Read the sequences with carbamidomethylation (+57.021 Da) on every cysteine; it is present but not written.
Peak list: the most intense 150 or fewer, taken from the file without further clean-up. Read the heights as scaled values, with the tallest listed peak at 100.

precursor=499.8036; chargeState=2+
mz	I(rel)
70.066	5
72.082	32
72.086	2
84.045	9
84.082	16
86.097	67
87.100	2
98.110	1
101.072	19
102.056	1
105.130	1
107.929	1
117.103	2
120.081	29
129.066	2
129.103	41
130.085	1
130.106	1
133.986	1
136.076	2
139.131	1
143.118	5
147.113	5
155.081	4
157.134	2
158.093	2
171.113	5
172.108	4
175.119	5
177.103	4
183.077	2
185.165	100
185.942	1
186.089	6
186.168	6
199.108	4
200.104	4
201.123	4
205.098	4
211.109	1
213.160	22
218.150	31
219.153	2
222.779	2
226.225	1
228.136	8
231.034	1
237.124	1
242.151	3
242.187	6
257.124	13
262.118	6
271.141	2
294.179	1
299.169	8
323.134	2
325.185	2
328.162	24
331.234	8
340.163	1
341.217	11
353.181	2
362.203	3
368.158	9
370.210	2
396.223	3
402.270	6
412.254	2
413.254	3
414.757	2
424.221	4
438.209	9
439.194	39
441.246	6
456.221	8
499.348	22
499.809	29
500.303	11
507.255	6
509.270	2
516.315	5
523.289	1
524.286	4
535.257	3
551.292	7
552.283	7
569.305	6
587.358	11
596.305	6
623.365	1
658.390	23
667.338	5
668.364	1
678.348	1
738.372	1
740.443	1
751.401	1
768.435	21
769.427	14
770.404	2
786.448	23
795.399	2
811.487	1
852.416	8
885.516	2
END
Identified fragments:
- 218.150: y2
- 331.234: y3
- 402.270: y4
- 516.315: y5
- 587.358: y6
- 294.179: y6++
- 658.390: y7
- 786.448: y8
- 885.516: y9
- 213.160: b2
- 341.217: b3
- 412.254: b4
- 201.123: y2-NH3
- 769.427: y8-NH3
- 185.165: a2
- 158.093: internal AN-CO
- 172.108: internal QA-CO
- 186.089: internal AN
- 200.104: internal QA
- 228.136: internal VQ
- 242.187: internal IK
- 257.124: internal AAN
- 271.141: internal QAA
- 299.169: internal VQA
- 328.162: internal AANA
- 370.210: internal VQAA
- 72.082: imm. V
- 84.045: imm. Q-NH3
- 84.082: imm. K-NH3
- 86.097: imm. L/I
- 101.072: imm. Q
- 87.100: imm. L/I isotope
- 186.168: a2 isotope
- 219.153: y2 isotope
Sequence: LVQAANAIKA (almost certain, 99%)
Modified residues: none
Molecular formula: C44H79N13O13
Mass error: +0.6 ppm
Share of listed intensity explained: 56%
Cleavages seen: 8 of 9
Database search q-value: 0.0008
Neutral mass: 997.593 Da
Termini: one end was not made by the enzyme
Order not fixed by the main ion series: K9-A10

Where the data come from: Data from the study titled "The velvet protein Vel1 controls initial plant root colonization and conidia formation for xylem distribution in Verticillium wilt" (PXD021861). Source organism: Verticillium dahliae JR2. The sample: strain: JR2; material: mycelium; medium: potato dextrose medium; time: 72 h growth; extract: GFP-Trap affinity pull-down. For digestion, trypsin was used. For these measurements the instrument was Q Exactive HF. Peaks come from MaxQuant's processed lists, in which most multiply charged fragments are given as 1+.